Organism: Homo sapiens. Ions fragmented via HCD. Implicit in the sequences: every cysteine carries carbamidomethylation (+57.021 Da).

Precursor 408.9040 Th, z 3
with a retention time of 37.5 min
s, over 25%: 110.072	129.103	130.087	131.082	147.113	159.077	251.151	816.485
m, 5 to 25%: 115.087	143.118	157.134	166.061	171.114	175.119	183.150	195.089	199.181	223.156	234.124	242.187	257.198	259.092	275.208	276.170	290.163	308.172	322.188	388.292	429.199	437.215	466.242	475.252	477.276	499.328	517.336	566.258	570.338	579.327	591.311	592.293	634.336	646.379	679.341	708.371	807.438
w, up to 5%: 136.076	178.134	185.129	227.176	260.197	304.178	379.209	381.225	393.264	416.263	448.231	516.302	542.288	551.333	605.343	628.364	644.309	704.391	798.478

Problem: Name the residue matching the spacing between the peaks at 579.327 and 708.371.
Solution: The peaks are 129.044 apart, matching glutamate (E) with residue mass 129.043.

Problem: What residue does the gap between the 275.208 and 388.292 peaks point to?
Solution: The gap amounts to 113.084; the matching residue is leucine or isoleucine (L/I) at residue mass 113.084.

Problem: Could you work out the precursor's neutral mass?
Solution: 1223.690 Da [(m/z − 1.00728) × 3].

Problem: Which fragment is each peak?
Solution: {"y1+": 147.113, "y2+": 275.208, "y3+": 388.292, "y4+": 517.336, "y5+": 646.379, "y7+": 816.485, "y8++": 477.276, "b2+": 159.077, "b5+": 466.242, "b6+": 579.327, "b6++": 290.163, "b7+": 708.371, "y1-H2O+": 129.103, "y1-NH3+": 130.087, "y2-H2O+": 257.198, "y4-H2O+": 499.328, "y5-H2O+": 628.364, "y7-H2O+": 798.478, "b5-H2O+": 448.231, "a2+": 131.082, "a6+": 551.333, "internal-GI-CO": 143.118, "internal-AL-CO": 157.134, "internal-GI": 171.114, "internal-AL": 185.129, "internal-HG": 195.089, "internal-LH-CO": 223.156, "internal-LK": 242.187, "internal-LH": 251.151, "internal-EE": 259.092, "internal-LHG": 308.172, "internal-ALH": 322.188, "internal-ALHG": 379.209, "internal-GIEE": 429.199, "internal-HGIE": 437.215, "imm. H": 110.072}

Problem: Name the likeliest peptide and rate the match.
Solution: SALHGIEELKK 0.99

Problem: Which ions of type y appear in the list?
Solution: y1, y2, y3, y4, y5, y7 and y8.